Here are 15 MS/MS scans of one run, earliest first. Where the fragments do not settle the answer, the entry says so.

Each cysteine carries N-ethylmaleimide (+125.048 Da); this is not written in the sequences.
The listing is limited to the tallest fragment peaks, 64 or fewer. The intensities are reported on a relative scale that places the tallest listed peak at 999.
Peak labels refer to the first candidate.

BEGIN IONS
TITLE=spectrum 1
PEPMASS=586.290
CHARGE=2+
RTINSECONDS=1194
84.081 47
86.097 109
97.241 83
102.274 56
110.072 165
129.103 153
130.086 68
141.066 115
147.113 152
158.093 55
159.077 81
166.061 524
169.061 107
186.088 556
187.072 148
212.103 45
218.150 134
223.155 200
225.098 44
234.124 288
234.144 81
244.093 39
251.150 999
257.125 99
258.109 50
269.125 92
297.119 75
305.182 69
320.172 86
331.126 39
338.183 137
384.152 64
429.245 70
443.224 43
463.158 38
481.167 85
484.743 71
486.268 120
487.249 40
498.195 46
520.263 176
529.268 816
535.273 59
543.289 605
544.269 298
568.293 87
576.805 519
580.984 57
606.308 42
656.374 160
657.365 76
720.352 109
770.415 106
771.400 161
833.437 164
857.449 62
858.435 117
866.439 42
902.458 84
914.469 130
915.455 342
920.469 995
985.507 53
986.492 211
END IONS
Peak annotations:
  147.11 y1
  218.15 y2
  429.25 y4
  486.27 y5
  543.29 y6
  656.37 y7
  771.40 y8
  858.44 y9
  915.46 y10
  986.49 y11
  186.09 b2
  257.13 b3
  129.10 y1-18
  130.09 y1-17
  484.74 y11-18^2
  169.06 b2-17
  297.12 b4-17
  384.15 b5-17
  498.20 b6-18
  158.09 a2
  212.10 GGP internal
  269.13 GPN internal
  331.13 AGSN(+0.98) internal
  84.08 imm K-17
  86.10 imm L/I
Interpretation: ANAGSN(+0.98)IGGPNAK
Confidence: medium, 75%
Also possible: AN(+0.98)AGSNIGGPNAK (very low, 10%)
Protein's organism: Drosophila melanogaster

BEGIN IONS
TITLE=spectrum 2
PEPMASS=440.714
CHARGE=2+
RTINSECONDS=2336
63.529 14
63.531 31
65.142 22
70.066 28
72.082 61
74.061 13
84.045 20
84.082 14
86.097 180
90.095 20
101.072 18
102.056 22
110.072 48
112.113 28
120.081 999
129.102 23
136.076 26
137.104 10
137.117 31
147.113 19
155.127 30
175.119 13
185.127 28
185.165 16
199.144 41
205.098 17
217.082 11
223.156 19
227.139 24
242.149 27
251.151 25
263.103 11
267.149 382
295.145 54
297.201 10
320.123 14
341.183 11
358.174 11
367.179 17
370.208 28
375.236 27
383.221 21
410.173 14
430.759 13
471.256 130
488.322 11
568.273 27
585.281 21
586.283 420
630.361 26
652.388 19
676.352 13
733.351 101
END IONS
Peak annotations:
  185.13 y1
  242.15 y2
  370.21 y3
  471.26 y4
  586.28 y5
  733.35 y6
  367.18 y6^2
  295.15 b2
  410.17 b3
  568.27 y5-18
  358.17 y6-18^2
  267.15 a2
  217.08 DT internal
  263.10 FD internal
  74.06 imm T
  84.05 imm Q-17
  101.07 imm Q
  120.08 imm F
Interpretation: FFDTQGR(+10.01)
Confidence: high, 99%
Calculated monoisotopic mass: 879.4114 Da
Share of listed intensity explained: 71%
Backbone bonds with an ion: 6 of 6
Protein's organism: Drosophila melanogaster

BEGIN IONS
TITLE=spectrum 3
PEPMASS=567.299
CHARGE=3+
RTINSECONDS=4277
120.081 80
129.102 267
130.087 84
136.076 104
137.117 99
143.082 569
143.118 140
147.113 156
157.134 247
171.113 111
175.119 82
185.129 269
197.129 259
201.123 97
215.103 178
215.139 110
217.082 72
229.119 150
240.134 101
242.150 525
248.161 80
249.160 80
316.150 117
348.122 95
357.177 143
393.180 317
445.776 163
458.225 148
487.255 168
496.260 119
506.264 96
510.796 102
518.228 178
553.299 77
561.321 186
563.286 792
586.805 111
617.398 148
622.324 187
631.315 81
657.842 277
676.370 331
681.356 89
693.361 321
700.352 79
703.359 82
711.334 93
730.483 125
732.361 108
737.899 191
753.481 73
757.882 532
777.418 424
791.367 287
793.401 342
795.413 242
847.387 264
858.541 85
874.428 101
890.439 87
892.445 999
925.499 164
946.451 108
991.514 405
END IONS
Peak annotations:
  175.12 y1
  586.81 y10^2
  622.32 y11^2
  657.84 y12^2
  693.36 y13^2
  757.88 y14^2
  793.40 y15^2
  185.13 b2
  157.13 a2
Interpretation: LAEAAAAAEQLEAERR as its M+1 isotope
Confidence: fairly high, 90%
Calculated monoisotopic mass: 1697.8697 Da
Share of listed intensity explained: 18%
Backbone bonds with an ion: 7 of 15
Protein's organism: Drosophila melanogaster

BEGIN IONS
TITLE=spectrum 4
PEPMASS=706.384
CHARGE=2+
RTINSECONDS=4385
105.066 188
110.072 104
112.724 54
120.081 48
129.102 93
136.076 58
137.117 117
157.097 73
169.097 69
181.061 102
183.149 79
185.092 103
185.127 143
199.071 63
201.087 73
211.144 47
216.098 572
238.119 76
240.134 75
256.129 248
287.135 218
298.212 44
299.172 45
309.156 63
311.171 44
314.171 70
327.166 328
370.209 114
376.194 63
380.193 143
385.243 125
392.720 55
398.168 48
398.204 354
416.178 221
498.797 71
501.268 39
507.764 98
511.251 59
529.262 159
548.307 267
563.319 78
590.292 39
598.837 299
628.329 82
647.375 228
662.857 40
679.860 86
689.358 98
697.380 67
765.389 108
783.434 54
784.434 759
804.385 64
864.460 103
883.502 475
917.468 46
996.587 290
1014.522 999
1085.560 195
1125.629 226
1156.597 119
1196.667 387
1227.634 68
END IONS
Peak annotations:
  185.13 y1
  298.21 y2
  385.24 y3
  548.31 y4
  647.38 y5
  784.43 y6
  392.72 y6^2
  883.50 y7
  996.59 y8
  498.80 y8^2
  1125.63 y9
  563.32 y9^2
  1196.67 y10
  598.84 y10^2
  216.10 b2
  287.14 b3
  416.18 b4
  529.26 b5
  628.33 b6
  765.39 b7
  864.46 b8
  1227.63 b11
  199.07 b2-17
  398.17 b4-18
  511.25 b5-18
  501.27 a5
  697.38 precursor-18^2
  201.09 AE internal
  314.17 AEL internal
  110.07 imm H
  136.08 imm Y
Interpretation: SQAELVHVYSLR(+10.01)
Confidence: high, 99%
Calculated monoisotopic mass: 1410.7495 Da
Share of listed intensity explained: 56%
Backbone bonds with an ion: 10 of 11
Protein's organism: Drosophila melanogaster

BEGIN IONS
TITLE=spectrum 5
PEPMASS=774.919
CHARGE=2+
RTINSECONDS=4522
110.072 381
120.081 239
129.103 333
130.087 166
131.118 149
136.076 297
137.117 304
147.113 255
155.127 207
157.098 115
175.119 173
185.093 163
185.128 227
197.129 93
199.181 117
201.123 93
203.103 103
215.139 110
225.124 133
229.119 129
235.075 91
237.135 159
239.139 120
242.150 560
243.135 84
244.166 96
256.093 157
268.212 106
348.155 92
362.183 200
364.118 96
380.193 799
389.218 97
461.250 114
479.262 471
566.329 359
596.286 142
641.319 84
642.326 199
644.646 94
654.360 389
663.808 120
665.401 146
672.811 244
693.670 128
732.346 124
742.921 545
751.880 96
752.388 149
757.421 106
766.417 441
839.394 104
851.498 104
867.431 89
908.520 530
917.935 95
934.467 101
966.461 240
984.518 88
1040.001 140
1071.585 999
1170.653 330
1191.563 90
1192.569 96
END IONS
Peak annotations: no ion series assigned
Interpretation: no confident match

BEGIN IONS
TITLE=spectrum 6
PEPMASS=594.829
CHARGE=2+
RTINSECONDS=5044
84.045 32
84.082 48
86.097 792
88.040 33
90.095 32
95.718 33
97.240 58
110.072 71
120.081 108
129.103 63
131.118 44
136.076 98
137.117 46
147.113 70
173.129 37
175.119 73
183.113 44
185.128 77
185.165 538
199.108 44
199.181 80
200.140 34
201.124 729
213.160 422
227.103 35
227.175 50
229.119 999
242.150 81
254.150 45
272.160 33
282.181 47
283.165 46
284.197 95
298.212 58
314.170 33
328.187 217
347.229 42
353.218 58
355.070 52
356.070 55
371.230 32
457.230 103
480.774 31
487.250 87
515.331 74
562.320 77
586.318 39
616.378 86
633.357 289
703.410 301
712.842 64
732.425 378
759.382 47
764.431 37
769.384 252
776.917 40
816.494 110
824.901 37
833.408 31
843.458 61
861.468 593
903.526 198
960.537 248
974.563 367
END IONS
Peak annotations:
  147.11 y1
  347.23 y3
  562.32 y5
  633.36 y6
  732.43 y7
  861.47 y8
  960.54 y9
  480.77 y9^2
  229.12 b2
  328.19 b3
  457.23 b4
  129.10 y1-18
  843.46 y8-18
  88.04 a1
  201.12 a2
  586.32 precursor-17^2
  185.17 LV-28 internal
  213.16 LV internal
  84.05 imm E-18
  84.08 imm K-17
  86.10 imm L/I
Interpretation: N(+0.98)LVEVANTSLK
Confidence: high, 98%
Calculated monoisotopic mass: 1187.6398 Da
Share of listed intensity explained: 64%
Backbone bonds with an ion: 7 of 10
Protein's organism: Drosophila melanogaster

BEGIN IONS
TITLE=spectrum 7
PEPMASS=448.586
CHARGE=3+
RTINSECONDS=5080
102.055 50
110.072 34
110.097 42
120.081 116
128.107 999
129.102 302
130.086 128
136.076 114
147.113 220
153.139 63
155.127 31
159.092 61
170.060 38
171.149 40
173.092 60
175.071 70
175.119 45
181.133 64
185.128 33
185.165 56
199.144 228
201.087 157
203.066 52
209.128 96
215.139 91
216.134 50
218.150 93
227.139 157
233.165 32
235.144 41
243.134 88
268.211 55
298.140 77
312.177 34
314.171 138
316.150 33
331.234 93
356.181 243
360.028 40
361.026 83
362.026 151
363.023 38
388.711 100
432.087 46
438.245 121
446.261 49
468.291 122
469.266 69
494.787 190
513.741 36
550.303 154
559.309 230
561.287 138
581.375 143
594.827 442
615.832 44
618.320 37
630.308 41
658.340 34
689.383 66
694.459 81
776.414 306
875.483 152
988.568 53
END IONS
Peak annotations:
  147.11 y1
  218.15 y2
  331.23 y3
  446.26 y4
  561.29 y5
  689.38 y6
  776.41 y7
  388.71 y7^2
  875.48 y8
  438.25 y8^2
  988.57 y9
  494.79 y9^2
  559.31 y10^2
  594.83 y11^2
  227.14 b2
  356.18 b3
  469.27 b4
  129.10 y1-18
  130.09 y1-17
  550.30 y10-18^2
  209.13 b2-18
  128.11 a1
  199.14 a2
  173.09 AE-28 internal
  185.13 LA internal
  201.09 AE internal
  215.14 EL-28 internal
  216.13 SK internal
  243.13 EL internal
  314.17 AEL internal
  102.06 imm E
Interpretation: (+42.01)-LAELVSKDDLAK
Confidence: medium, 80%

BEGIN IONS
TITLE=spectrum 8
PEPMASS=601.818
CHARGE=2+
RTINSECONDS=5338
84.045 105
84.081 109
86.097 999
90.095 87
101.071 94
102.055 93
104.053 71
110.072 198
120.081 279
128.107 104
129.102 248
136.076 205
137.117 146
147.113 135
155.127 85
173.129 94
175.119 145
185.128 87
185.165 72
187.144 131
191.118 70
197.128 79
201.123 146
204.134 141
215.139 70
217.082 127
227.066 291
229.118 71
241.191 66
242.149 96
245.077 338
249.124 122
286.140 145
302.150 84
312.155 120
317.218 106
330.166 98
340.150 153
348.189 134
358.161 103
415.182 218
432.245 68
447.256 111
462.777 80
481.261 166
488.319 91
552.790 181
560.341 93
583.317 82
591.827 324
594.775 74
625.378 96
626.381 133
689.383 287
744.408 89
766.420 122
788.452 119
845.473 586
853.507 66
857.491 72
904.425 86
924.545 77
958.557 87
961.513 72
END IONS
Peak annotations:
  147.11 y1
  348.19 y3
  447.26 y4
  560.34 y5
  689.38 y6
  788.45 y7
  845.47 y8
  958.56 y9
  245.08 b2
  358.16 b3
  415.18 b4
  129.10 y1-18
  227.07 b2-18
  340.15 b3-18
  217.08 a2
  330.17 a3
  173.13 SL-28 internal
  201.12 SL internal
  229.12 VE internal
  286.14 GVE internal
  84.05 imm E-18
  84.08 imm K-17
  86.10 imm L/I
  102.06 imm E
Interpretation: (+42.01)-DSLGVEIVNSK
Confidence: fairly high, 85%
Calculated monoisotopic mass: 1201.6190 Da
Share of listed intensity explained: 52%
Backbone bonds with an ion: 8 of 10
Protein's organism: Drosophila melanogaster

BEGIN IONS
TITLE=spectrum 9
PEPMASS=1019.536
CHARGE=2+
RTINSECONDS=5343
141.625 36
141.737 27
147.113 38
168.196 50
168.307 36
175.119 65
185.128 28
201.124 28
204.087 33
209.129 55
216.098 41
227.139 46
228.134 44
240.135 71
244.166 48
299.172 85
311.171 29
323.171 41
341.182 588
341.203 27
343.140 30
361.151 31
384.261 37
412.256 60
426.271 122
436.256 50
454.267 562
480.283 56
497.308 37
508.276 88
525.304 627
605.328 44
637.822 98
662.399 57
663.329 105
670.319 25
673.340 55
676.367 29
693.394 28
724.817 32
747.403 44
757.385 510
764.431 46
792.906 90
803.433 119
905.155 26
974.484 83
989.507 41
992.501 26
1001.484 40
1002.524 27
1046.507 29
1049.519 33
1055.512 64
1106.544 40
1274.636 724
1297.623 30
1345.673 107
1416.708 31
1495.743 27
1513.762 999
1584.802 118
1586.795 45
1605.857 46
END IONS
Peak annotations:
  147.11 y1
  605.33 y7
  676.37 y8
  747.40 y9
  992.50 y12
  1049.52 y13
  1106.54 y14
  1274.64 y16
  637.82 y16^2
  1345.67 y17
  673.34 y17^2
  1416.71 y18
  1513.76 y19
  757.39 y19^2
  1584.80 y20
  792.91 y20^2
  227.14 b2
  341.18 b3
  454.27 b4
  525.30 b5
  693.39 b7
  764.43 b8
  201.12 y2-17
  974.48 y12-18
  1495.74 y19-18
  209.13 b2-18
  323.17 b3-18
  436.26 b4-18
  508.28 b5-17
  426.27 a4
  497.31 a5
  185.13 LA internal
  228.13 NL internal
  240.14 APA internal
  299.17 ANL internal
  311.17 APAA internal
Interpretation: (+42.01)-IANLAPAAPAGGSSAAASASAAAK
Confidence: fairly high, 85%
Calculated monoisotopic mass: 2037.0491 Da
Share of listed intensity explained: 82%
Backbone bonds with an ion: 14 of 23

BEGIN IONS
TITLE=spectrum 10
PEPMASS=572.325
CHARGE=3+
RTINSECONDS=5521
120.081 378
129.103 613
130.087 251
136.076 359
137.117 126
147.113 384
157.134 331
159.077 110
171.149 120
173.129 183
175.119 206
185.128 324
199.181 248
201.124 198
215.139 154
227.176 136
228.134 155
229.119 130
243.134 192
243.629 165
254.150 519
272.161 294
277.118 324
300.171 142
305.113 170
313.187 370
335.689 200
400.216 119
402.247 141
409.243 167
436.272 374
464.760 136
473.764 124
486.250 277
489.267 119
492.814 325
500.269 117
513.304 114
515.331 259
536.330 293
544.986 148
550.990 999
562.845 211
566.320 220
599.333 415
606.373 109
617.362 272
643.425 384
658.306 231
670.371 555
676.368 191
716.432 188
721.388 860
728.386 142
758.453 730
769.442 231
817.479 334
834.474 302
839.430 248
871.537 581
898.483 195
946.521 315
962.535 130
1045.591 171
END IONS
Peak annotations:
  147.11 y1
  489.27 y4
  617.36 y5
  716.43 y6
  817.48 y7
  409.24 y7^2
  946.52 y8
  473.76 y8^2
  1045.59 y9
  486.25 b4
  243.63 b4^2
  599.33 b5
  300.17 b5^2
  670.37 b6
  335.69 b6^2
  769.44 b7
  898.48 b8
  500.27 b9^2
  728.39 b13^2
  129.10 y1-18
  130.09 y1-17
  464.76 y8-18^2
  606.37 b6-64
  550.99 precursor-64^3
  566.32 precursor-18^3
Interpretation: (+26.02)-RGVM(+15.99)LAVETVKDNLK
Confidence: medium, 70%

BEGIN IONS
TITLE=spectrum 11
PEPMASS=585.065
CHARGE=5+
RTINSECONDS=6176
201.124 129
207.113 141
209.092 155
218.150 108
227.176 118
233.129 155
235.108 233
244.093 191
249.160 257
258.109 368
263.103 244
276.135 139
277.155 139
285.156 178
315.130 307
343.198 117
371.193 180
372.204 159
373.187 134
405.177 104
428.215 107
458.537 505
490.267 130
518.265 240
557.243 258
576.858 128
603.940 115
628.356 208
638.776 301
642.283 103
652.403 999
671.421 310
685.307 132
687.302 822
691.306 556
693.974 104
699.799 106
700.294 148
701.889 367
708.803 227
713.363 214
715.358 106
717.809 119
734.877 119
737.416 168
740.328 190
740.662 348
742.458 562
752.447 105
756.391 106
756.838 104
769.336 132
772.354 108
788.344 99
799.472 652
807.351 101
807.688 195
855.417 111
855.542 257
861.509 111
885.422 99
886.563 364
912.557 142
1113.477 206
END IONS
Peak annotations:
  218.15 y2
  885.42 y7
  1113.48 y8
  557.24 y8^2
  638.78 y9^2
  687.30 y10^2
  458.54 y10^3
  772.35 y12^2
  603.94 y14^3
  642.28 y15^3
  691.31 y16^3
  740.33 y17^3
  769.34 y18^3
  788.34 y19^3
  807.35 y20^3
  373.19 b3
  717.81 b13^2
  201.12 y2-17
  209.09 b2-17
  708.80 b13-18^2
  740.66 y17^3 isotope
  807.69 y20^3 isotope
Interpretation: QPFQGGSFFDHEGLPYCETHYHAK as its M+1 isotope
Confidence: high, 99%
Calculated monoisotopic mass: 2919.2711 Da
Share of listed intensity explained: 35%
Backbone bonds with an ion: 15 of 23
Protein's organism: Drosophila melanogaster

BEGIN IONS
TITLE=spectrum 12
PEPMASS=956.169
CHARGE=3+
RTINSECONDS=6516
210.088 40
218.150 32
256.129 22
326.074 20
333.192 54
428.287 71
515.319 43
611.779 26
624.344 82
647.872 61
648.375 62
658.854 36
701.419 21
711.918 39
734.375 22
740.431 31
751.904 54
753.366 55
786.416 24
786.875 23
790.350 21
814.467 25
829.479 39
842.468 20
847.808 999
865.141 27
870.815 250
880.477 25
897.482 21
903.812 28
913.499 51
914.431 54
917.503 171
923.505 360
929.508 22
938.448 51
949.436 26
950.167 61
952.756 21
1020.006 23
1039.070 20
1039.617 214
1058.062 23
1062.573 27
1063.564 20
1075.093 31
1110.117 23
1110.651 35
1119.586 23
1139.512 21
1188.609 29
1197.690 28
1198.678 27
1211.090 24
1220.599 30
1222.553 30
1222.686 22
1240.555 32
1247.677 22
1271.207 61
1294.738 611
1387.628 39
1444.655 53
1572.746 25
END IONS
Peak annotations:
  218.15 y2
  428.29 y4
  515.32 y5
  701.42 y7
  829.48 y9
  1039.62 y11
  1110.65 y12
  1197.69 y13
  1294.74 y14
  647.87 y14^2
  711.92 y15^2
  740.43 y16^2
  1039.07 y21^2
  1110.12 y23^2
  1222.69 y25^2
  1271.21 y26^2
  847.81 y26^3
  326.07 b3
  790.35 b8
  1139.51 b11
  1240.56 b12
  1387.63 b13
  1444.66 b14
  1572.75 b15
  786.88 b15^2
  914.43 b18^2
  929.51 y19-17^2
  1222.55 b12-18
  611.78 b12-18^2
  786.42 b16-98^2
  1211.09 b25-18^2
  923.51 precursor-98^3
  950.17 precursor-18^3
  256.13 PSA internal
  333.19 FGK internal
  648.38 y14^2 isotope
Interpretation: ASS(+79.97)PPKAATTFTFGKPSAPIGASVSPLAK
Confidence: medium, 70%
Also possible: AS(+79.97)SPPKAATTFTFGKPSAPIGASVSPLAK (very low, 25%)
Protein's organism: Drosophila melanogaster

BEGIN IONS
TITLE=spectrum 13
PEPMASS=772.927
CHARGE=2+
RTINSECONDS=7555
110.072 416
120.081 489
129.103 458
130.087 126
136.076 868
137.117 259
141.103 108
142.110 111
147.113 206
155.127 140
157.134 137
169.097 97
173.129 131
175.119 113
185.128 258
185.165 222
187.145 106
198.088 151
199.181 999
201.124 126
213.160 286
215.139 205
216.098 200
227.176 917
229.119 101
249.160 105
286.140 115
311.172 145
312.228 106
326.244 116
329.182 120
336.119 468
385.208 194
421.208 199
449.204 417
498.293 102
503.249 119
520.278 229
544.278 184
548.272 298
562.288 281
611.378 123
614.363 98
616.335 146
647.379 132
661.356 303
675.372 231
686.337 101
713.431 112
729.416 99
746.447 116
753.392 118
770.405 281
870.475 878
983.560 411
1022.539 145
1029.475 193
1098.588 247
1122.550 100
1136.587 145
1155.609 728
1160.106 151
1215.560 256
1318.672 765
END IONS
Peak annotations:
  185.13 y1
  870.48 y8
  983.56 y9
  1098.59 y10
  1155.61 y11
  1318.67 y12
  227.18 b2
  562.29 b5
  675.37 b6
  753.39 y7-18
  544.28 b5-18
  199.18 a2
  647.38 a6
  185.17 LV-28 internal
  201.12 DL-28 internal
  213.16 LV internal
  229.12 DL internal
  286.14 GDL internal
  336.12 YGD internal
  385.21 GDLV internal
  449.20 LYGD internal
  136.08 imm Y
Interpretation: LLYGDLVPTSGMIR(+10.01)
Confidence: fairly high, 90%
Calculated monoisotopic mass: 1543.8308 Da
Share of listed intensity explained: 55%
Backbone bonds with an ion: 6 of 13

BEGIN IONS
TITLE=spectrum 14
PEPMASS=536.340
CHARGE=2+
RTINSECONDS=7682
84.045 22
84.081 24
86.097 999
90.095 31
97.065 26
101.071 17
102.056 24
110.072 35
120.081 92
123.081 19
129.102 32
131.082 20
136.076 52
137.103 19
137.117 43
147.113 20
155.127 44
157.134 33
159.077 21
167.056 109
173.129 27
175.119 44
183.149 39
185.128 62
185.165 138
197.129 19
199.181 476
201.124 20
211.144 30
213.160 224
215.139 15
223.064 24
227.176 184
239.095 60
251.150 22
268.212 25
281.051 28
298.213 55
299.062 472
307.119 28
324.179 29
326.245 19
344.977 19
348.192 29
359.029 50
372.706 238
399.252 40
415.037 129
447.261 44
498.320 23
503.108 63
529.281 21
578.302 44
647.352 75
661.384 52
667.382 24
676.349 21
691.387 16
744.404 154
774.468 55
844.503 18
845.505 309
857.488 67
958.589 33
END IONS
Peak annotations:
  155.13 y1
  268.21 y2
  399.25 y3
  498.32 y4
  661.38 y5
  774.47 y6
  845.51 y7
  958.59 y8
  227.18 b2
  298.21 b3
  137.12 y1-18
  199.18 a2
  157.13 IA-28 internal
  185.13 IA internal
  348.19 ALY internal
  447.26 ALYV internal
  86.10 imm L/I
  136.08 imm Y
Interpretation: IIALYVMIK(+8.01)
Confidence: high, 99%
Calculated monoisotopic mass: 1070.6653 Da
Share of listed intensity explained: 49%
Backbone bonds with an ion: 8 of 8
Protein's organism: Drosophila melanogaster

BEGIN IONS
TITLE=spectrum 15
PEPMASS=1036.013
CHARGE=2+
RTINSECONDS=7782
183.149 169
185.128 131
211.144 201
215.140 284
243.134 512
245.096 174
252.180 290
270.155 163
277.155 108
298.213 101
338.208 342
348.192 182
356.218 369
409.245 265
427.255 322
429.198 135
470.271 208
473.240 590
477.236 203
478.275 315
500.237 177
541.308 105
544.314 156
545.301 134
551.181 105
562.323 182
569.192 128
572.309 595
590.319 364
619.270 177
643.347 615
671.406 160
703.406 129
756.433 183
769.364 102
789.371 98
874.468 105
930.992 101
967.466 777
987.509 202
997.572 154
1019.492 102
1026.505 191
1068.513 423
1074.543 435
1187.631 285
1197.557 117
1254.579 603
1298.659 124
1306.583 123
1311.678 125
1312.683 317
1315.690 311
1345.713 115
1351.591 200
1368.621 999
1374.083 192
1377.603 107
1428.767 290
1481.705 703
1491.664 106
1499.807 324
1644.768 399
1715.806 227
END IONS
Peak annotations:
  270.16 y2
  470.27 y4
  541.31 y5
  769.36 y6
  967.47 y8
  1068.51 y9
  1197.56 y10
  1254.58 y11
  1368.62 y12
  1481.71 y13
  1644.77 y14
  1715.81 y15
  243.13 b2
  356.22 b3
  427.26 b4
  590.32 b5
  703.41 b6
  874.47 b8
  1351.59 y12-17
  338.21 b3-18
  409.25 b4-18
  572.31 b5-18
  215.14 a2
  562.32 a5
  185.13 LA internal
  277.16 YL internal
  298.21 LLA internal
  348.19 LAY internal
  429.20 ETPT internal
Interpretation: ELLAYLNGETPTCASIDK(+8.01)
Confidence: high, 99%
Calculated monoisotopic mass: 2070.0071 Da
Share of listed intensity explained: 55%
Backbone bonds with an ion: 13 of 17
Protein's organism: Drosophila melanogaster

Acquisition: Species: Drosophila melanogaster. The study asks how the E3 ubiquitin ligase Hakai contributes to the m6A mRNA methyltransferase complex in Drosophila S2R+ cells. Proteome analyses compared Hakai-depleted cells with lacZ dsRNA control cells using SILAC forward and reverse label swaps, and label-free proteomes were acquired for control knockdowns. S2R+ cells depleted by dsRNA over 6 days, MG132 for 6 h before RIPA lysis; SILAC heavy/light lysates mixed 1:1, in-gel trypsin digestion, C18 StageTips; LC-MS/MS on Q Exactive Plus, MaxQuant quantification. Recorded for this sample: strain: S2R+; material: cells; silac mix: Hakai knockdown (heavy) vs lacZ control knockdown (light), forward. The protease here was trypsin. Spectra from Q Exactive Plus, fragmentation method HCD.